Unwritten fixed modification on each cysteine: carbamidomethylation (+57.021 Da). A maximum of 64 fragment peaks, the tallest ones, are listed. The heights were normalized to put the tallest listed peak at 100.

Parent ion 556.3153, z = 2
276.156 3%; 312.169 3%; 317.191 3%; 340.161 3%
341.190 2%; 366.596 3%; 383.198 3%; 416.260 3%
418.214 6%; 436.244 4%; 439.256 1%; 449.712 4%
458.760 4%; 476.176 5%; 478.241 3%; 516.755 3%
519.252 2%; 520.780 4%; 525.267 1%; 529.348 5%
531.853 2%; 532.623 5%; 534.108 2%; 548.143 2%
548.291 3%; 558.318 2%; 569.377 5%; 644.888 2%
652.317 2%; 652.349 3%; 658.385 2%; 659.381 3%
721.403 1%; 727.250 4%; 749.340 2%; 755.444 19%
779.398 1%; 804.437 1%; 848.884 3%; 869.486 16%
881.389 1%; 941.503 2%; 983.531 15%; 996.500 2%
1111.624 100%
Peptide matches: {"KNNPELVAAR": "99%"}
Mods: none | Chemical formula: C47H82N16O15 | Calculated monoisotopic mass: 1110.6146 Da | Precursor error: +1.3 ppm | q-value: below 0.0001 | From protein: UDP-N-acetylmuramate--L-alanine ligase (murC, Q57C79) | Residues: 78-87 | Protein's organism: Brucella abortus | Neutral mass: 1110.616 Da | Residues whose order the peaks leave open: A8-R10
Labelled peaks:
317.191,y3
416.260,y4
529.348,y5
658.385,y6
755.444,y7
869.486,y8
983.531,y9
340.161,b3-17
1111.624,precursor
439.256,int PELV

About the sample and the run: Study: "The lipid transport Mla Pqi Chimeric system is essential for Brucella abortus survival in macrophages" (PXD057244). Material from Brucella abortus was analysed. Cells lysed with DDM buffer and sonicated; avidin blocking; MpcA-StrepTag affinity purification on MagStrep XT beads; FASP tryptic digestion; LC-MS/MS on a timsTOF Pro. Conditions of this sample: material: cell lysate; extract: Strep-tag affinity pull-down of MpcA (MagStrep XT beads). The protease used was trypsin. Measurements were performed with timsTOF Pro as the instrument.